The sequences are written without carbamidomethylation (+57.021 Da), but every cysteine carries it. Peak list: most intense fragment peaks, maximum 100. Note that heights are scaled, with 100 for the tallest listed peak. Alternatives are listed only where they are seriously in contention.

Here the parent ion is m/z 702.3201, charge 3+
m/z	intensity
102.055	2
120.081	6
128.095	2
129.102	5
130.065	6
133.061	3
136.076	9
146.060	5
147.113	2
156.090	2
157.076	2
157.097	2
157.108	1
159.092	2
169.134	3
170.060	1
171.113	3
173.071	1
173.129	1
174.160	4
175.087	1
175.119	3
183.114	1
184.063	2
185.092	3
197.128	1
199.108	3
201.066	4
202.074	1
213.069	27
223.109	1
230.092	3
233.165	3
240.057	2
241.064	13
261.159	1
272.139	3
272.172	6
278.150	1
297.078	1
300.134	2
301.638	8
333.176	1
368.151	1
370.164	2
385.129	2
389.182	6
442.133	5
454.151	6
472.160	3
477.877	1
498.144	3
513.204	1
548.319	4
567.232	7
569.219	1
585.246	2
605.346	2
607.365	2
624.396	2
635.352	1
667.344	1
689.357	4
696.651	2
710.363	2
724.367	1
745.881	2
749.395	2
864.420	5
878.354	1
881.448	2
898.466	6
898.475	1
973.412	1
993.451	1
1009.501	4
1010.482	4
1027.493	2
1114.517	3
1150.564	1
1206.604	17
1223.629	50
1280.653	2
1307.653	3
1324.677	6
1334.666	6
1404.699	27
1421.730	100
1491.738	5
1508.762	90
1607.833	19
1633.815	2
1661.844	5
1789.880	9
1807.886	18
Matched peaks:
- y1, 175.119
- y4, 548.319
- y5, 635.352
- y6, 749.395
- y7, 864.420
- y8, 1027.493
- y9, 1114.517
- b2, 261.159
- b8, 878.354
- y1-18, 157.108
- a2, 233.165
- prec-17(3+), 696.651
- E immonium, 102.055
- F immonium, 120.081
- Y immonium, 136.076
Possible identities:
* FLGSNDEDISYDNSPYIR	0.90
PTMs: none; Chemical formula: C92H133N23O34; Precursor error: -0.0 ppm; Intensity explained: 7%; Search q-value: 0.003; Stretches of unproven order: F1-L2, G3-D8, P15-I17

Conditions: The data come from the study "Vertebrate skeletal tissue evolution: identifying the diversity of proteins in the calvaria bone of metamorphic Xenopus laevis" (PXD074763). Material from Xenopus laevis was analysed. Experimental condition: material: calvaria bone (frontoparietal); time: stage NF60 (metamorphic tadpole). The protease here was trypsin. Instrument: Q Exactive HF-X. Processing: isotope clusters collapsed and converted to charge 1; other peaks left as measured.